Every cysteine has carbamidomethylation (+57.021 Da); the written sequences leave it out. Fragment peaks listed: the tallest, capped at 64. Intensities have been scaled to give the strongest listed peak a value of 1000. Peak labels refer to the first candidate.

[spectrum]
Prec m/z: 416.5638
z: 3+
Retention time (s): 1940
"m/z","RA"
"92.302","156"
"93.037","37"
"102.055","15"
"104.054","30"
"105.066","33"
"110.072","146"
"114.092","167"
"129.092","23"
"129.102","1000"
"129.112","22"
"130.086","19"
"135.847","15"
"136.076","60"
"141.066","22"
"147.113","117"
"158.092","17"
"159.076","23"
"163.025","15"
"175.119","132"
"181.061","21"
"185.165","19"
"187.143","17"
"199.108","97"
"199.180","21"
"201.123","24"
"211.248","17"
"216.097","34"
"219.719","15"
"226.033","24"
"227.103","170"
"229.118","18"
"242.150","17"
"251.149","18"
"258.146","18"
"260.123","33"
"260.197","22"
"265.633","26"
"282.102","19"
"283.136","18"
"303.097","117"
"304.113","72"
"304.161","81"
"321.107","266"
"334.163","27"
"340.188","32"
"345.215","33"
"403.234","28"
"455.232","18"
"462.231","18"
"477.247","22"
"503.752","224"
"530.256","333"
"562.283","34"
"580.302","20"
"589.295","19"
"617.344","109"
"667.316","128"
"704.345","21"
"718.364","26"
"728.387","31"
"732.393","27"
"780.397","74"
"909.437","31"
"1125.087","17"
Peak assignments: y4 530.256, y8^2 503.752, immonium H 110.072, y1 175.119, y5 667.316, y2 304.161, y6 780.397, int PEI 340.188, y7 909.437, y5^2 334.163, y4^2 265.633, int PEIH 477.247, immonium R 129.112, y7^2 455.232, y1-NH3 158.092, immonium E 102.055
Call: IKPEIHPEER
Match confidence: confident, 99%
Close rivals: none close
Elemental formula: C55H90N16O17 | Theoretical neutral mass: 1246.6670 Da | Bond coverage: 7 of 9 | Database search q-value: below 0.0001 | Protein: Cold shock domain-containing protein E1 (Csde1, Q91W50) | Position in protein: 90-99 | Measured neutral mass: 1246.670 Da | Order taken from the database: I1-K2, P7-E8

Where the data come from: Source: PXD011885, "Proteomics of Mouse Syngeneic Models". The sample analysed here came from Mus musculus. Recorded for this sample: strain: CT26; tumor type: colorectal cancer; extract: membrane-enriched fraction. Proteins were cut into peptides with trypsin. Note that the data were acquired on Q Exactive with HCD fragmentation.